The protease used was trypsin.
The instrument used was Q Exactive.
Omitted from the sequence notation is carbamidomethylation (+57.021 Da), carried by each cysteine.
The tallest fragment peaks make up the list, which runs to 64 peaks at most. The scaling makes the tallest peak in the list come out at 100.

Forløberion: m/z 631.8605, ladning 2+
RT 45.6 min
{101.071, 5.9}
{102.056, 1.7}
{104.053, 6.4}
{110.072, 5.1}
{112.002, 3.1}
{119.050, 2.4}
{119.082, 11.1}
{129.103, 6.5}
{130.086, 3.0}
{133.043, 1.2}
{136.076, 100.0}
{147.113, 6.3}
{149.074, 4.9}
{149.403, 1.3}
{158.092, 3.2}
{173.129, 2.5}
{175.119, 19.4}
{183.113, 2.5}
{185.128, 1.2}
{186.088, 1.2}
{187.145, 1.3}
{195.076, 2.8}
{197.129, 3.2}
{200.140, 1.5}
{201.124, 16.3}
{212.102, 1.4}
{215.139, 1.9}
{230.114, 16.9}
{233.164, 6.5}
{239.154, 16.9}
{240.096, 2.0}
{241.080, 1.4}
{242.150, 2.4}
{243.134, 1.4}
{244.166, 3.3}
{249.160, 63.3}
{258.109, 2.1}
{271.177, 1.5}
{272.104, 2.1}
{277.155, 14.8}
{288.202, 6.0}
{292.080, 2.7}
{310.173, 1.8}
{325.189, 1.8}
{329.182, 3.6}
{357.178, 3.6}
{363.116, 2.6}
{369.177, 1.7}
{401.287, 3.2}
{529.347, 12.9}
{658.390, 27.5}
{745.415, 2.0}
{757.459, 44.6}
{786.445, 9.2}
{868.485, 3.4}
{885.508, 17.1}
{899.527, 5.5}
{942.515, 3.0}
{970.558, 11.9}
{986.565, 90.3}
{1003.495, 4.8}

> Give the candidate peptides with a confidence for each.
1. YITQVEQIIR, confident, 99%

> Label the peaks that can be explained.
175.119	y1
288.202	y2
401.287	y3
529.347	y4
658.390	y5
757.459	y6
986.565	y8
277.155	b2
158.092	y1-NH3
271.177	y2-NH3
868.485	y7-NH3
249.160	a2
187.145	int(IT-CO)
197.129	int(IT-H2O)
212.102	int(TQ-H2O)
215.139	int(IT)
230.114	int(TQ)
242.150	int(QI)
258.109	int(EQ)
329.182	int(TQV)
357.178	int(QVE)
101.071	imm. Q
102.056	imm. E
136.076	imm. Y

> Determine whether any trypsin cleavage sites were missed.
No missed sites.